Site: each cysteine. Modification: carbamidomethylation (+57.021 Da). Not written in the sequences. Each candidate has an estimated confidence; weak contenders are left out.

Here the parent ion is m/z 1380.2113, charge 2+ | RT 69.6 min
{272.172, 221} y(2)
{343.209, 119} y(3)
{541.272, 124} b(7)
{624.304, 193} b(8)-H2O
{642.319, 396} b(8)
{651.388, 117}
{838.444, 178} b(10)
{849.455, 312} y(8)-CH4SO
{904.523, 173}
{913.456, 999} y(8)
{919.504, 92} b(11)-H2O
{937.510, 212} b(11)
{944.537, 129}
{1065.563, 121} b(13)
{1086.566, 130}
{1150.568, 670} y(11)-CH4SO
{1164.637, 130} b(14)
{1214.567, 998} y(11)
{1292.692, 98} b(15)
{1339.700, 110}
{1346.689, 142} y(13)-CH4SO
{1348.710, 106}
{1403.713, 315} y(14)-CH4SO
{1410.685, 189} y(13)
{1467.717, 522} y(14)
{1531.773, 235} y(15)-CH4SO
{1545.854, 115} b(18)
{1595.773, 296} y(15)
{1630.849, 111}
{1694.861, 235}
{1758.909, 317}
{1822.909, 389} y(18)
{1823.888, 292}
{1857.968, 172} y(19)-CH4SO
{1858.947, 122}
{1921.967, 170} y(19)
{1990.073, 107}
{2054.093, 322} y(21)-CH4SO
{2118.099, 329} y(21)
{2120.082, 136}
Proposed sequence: AVQGGGATPVVGAVQGPVPGM(ox)PPM(ox)TQAPR [90%]
Calculated monoisotopic mass: 2758.3895 Da; Error: +6.7 ppm; Bonds covered: 12 of 28; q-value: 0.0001; Protein: U1 small nuclear ribonucleoprotein A (SNRPA, P09012); Location: 124-152; Species: Homo sapiens; Measured neutral mass: 2758.408 Da; Order not shown by the fragments: A1-A7, P9-V10, G12-A13, P17-V18, P19-M21, P22-Q26, P28-R29

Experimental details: Source species: Homo sapiens. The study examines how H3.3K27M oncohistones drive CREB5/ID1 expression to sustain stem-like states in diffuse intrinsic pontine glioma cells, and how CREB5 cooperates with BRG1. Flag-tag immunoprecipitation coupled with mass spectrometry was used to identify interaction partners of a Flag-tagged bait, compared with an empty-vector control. The sample: material: anti-Flag immunoprecipitate from whole-cell lysate; extract: Flag affinity pull-down, SDS-PAGE gel bands. Proteins were subjected to digestion with trypsin. The fragmentation method was HCD, and the measurements were made on Q Exactive HF.